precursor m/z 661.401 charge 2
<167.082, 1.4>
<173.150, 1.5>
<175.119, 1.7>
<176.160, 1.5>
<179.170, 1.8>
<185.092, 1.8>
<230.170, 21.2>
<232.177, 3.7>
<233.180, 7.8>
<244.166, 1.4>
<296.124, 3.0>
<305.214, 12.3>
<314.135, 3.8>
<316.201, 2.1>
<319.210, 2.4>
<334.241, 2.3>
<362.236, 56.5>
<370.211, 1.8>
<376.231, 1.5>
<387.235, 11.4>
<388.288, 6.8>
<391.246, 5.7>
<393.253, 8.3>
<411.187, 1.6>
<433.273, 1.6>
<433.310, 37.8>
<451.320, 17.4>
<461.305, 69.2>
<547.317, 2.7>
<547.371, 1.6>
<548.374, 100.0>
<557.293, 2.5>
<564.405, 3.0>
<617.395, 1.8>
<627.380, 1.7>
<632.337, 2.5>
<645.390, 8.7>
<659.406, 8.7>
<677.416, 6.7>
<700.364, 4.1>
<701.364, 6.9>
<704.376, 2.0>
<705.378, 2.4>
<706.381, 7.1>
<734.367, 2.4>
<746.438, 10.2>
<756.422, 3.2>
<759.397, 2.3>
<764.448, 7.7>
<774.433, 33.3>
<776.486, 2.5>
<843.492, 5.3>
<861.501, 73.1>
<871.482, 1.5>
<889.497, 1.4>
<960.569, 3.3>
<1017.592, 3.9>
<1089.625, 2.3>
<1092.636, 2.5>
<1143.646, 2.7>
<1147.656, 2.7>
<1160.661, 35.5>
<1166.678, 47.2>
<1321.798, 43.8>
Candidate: (tmtpro)-GVPSEPK(tmtpro)
Reliability: high
Also possible: nothing close
Chemical formula: C47[13C]14H102N10[15N]4O17
Calculated mass: 1320.7898 Da
Intensity explained: 70%
Cleavages seen: 6 of 6
Peptide ends: one end was not made by the enzyme
Residues the ladder does not order: none
Marked peaks:
internal PS-H2O 167.082
internal PS 185.092
internal PSE-H2O 296.124
whole tag 305.214
internal PSE 314.135
a1 334.241
b1 362.236
internal PSEP 411.187
a2 433.310
y1 451.320
b2 461.305
y2 548.374
a4 617.395
b4-H2O 627.380
b4 645.390
y3-H2O 659.406
y3 677.416
y4-H2O 746.438
b5-H2O 756.422
y4 764.448
b5 774.433
y5-H2O 843.492
y5 861.501
b6 871.482
y6 960.569
precursor 1321.798

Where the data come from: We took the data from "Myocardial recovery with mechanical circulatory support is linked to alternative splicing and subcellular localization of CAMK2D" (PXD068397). Organism of origin: Homo sapiens. The enzyme used for digestion was trypsin. Instrument for these spectra: Q Exactive HF-X. Processing: isotope clusters collapsed and converted to charge 1; other peaks left as measured.